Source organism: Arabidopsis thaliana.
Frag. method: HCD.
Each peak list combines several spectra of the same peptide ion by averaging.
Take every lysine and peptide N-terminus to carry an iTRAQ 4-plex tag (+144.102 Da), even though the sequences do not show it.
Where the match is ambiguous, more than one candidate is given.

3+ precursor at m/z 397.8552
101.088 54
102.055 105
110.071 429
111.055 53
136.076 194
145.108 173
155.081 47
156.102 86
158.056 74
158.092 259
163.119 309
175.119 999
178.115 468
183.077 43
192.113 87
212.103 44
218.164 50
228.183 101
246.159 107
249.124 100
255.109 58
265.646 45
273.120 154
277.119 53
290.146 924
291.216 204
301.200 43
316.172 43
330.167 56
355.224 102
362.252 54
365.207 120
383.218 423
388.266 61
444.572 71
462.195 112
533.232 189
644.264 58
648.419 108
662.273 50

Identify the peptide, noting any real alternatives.
THFEAGDDR 99%

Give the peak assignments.
y1 (175.12), y2 (290.15), y4 (462.20), y5 (533.23), y6 (662.27), b1 (246.16), b2 (383.22), b2(2+) (192.11), b3(2+) (265.65), b4(2+) (330.17), y1-NH3 (158.09), y2-NH3 (273.12), y6-H2O (644.26), b2-H2O (365.21), a1 (218.16), a2 (355.22), internal FE-CO (249.12), internal FE (277.12), imm E (102.06), imm H (110.07), intact tag (145.11)